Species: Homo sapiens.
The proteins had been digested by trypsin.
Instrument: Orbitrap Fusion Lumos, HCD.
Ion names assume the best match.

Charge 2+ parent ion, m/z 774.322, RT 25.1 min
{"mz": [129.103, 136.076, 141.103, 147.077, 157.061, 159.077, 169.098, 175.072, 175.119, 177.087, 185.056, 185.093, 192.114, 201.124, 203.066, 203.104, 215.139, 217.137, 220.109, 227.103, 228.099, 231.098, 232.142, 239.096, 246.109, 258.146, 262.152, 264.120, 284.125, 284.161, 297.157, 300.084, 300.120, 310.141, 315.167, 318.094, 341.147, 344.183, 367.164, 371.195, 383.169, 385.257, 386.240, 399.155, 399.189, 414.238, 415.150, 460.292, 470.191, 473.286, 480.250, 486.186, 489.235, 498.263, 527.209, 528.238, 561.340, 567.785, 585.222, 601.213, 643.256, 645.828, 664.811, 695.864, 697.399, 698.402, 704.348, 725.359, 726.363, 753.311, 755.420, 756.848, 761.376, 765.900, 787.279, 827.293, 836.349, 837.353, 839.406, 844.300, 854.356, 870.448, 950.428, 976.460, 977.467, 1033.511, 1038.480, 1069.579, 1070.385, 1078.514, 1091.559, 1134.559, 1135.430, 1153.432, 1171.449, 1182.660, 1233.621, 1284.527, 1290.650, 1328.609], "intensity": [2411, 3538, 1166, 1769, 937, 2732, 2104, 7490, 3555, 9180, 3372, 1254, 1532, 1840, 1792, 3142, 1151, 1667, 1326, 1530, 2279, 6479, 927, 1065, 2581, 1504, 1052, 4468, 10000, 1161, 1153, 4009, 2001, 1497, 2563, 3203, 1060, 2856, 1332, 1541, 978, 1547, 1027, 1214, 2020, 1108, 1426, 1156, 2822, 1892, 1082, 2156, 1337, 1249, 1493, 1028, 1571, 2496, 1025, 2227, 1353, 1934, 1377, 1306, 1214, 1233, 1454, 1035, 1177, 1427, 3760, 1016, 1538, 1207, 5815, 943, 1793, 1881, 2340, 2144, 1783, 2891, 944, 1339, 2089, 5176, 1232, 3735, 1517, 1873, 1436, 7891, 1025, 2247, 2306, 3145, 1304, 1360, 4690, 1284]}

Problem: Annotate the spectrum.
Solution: 284.125 -> internal DPA, 177.087 -> y_2, 175.072 -> a_2, 787.279 -> b_8, 264.120 -> y_3, 300.084 -> b_3-H2O, 185.056 -> b_2-H2O, 318.094 -> b_3, 344.183 -> internal ETL, 470.191 -> internal PADGE, 159.077 -> y_2-H2O, 246.109 -> y_3-H2O, 1171.449 -> b_12, 1153.432 -> b_12-H2O, 601.213 -> b_6, 486.186 -> b_5, 844.300 -> b_9, 300.120 -> internal SDP, 203.066 -> b_2, 761.376 -> y_8, 1070.385 -> b_11, 527.209 -> internal PADGEG, 704.348 -> y_7, 415.150 -> b_4, 1284.527 -> b_13, 399.155 -> internal DPAD, 341.147 -> internal PADG

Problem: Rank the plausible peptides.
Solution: DSDPADGEGPETLSSA
P(correct): 99%

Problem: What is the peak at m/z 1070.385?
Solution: m/z 1070.385 is due to b_11, that is, the first 11 residues (DSDPADGEGPE), charge 1+.

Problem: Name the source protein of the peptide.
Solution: Histone-lysine N-methyltransferase SETD5 (SETD5, Q9C0A6), residues 1209 to 1224.

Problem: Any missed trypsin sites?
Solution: Missed sites: 0.

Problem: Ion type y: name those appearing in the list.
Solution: y2, y3, y7 and y8.